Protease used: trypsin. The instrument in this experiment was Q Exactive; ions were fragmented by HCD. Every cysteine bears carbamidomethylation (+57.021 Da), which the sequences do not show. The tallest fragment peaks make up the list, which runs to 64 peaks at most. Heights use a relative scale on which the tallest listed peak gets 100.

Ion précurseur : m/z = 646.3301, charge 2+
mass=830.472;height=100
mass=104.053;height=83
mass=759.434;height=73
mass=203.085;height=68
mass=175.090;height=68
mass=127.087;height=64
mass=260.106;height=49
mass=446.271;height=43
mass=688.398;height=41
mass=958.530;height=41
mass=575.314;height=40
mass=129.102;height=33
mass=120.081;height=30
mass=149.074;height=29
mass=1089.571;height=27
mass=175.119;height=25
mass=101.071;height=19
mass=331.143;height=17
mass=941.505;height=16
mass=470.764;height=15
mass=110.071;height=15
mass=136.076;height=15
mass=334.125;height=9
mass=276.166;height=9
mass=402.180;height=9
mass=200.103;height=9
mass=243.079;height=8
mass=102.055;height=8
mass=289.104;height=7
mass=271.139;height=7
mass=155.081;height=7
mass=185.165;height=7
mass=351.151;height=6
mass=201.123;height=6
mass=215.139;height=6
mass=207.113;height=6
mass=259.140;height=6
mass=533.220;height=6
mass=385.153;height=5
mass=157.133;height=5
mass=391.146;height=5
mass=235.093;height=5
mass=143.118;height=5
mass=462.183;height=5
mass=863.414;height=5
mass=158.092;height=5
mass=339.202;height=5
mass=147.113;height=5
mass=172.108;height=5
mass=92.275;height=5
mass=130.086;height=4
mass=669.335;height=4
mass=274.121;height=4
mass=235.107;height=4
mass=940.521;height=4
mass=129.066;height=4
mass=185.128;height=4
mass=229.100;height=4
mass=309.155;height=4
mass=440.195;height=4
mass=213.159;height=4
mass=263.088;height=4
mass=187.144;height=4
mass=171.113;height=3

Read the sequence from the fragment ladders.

The neutral mass of the precursor (m/z 646.3301, 2+) is 1290.646 Da.

y series, read from the C-terminus, starting from water plus a proton (19.018):
y1 175.119: +156.101 = R
y2 276.166: +101.047 = T
y4 446.271: +170.105 = tentatively A + V, or G + L/I, order unknown
y5 575.314: +129.043 = E
y6 688.398: +113.084 = L/I
y7 759.434: +71.036 = A
y8 830.472: +71.038 = A
y9 958.530: +128.058 = Q
y10 1089.571: +131.041 = M
MH+ exceeds the last y ion by 202.08, corresponding to tentatively A + M, or T + T, order unknown

Start at 1.007 (a proton) and follow the b series from the N-terminus:
b2 203.085: +202.078 = tentatively A + M, or D + S, or T + T, order unknown
b3 334.125: +131.040 = M
b4 462.183: +128.058 = Q
b5 533.220: +71.037 = A

What the steps support is <gap 202.078>MQAALE<gap 170.105>TR; they leave the rest open. L is written for L/I.

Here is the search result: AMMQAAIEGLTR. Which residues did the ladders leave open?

202.078 Da is AM, whose residues add up to 202.078.
170.105 Da is GL, whose residues add up to 170.106.
Total: 1290.642 Da calculated, 1290.646 Da from the precursor.

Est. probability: 99%
Peaks accounted for: 175.119 y1+ | 276.166 y2+ | 446.271 y4+ | 575.314 y5+ | 688.398 y6+ | 759.434 y7+ | 830.472 y8+ | 958.530 y9+ | 1089.571 y10+ | 203.085 b2+ | 334.125 b3+ | 462.183 b4+ | 533.220 b5+ | 158.092 y1-NH3+ | 259.140 y2-NH3+ | 940.521 y9-H2O+ | 941.505 y9-NH3+ | 470.764 y9-H2O++ | 175.090 a2+ | 143.118 int GL-CO | 157.133 int AI-CO | 171.113 int GL | 172.108 int QA-CO | 185.128 int AI | 187.144 int LT-CO | 200.103 int QA | 215.139 int LT | 235.093 int MM-CO | 260.106 int MQ | 263.088 int MM | 271.139 int QAA | 331.143 int MQA | 391.146 int MMQ | 402.180 int MQAA | 101.071 imm Q | 102.055 imm E | 104.053 imm M